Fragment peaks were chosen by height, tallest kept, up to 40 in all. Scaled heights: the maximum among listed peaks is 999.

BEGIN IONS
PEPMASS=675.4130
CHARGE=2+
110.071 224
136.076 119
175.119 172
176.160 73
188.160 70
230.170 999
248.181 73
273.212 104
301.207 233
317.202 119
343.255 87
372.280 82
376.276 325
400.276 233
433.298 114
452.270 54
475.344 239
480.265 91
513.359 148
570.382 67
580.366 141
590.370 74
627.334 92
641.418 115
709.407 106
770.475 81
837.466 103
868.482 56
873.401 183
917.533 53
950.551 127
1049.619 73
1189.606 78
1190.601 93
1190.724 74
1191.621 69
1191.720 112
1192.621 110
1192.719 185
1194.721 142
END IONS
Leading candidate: [TMT6plex]-AVLQEFGK[TMT6plex]
Estimated probability: 99%
Runners-up: n/a
Backbone bonds with an ion: 7 of 7
From protein: Dehydrogenase/reductase 7 (Dhrs7, D4A0T8)
Position in protein: 124-131
Organism: Rattus norvegicus
Measured neutral mass: 1348.811 Da
Ions assigned: 376.276 y1, 433.298 y2, 580.366 y3, 709.407 y4, 837.466 y5, 950.551 y6, 1049.619 y7, 301.207 b1, 400.276 b2, 513.359 b3, 641.418 b4, 917.533 b6, 273.212 a1, 372.280 a2, 230.170 intact tag

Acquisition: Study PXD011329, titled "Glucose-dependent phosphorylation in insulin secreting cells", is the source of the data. The sample is from Rattus norvegicus. Conditions of this sample: strain: INS-1E; material: cell lysate; medium: Krebs-Ringer bicarbonate HEPES buffer; multiplexed conditions: high glucose 16.7 mM and low glucose 2.5 mM at 5, 30 and 60 min. The protease here was trypsin. Instrument used: LTQ Orbitrap Elite.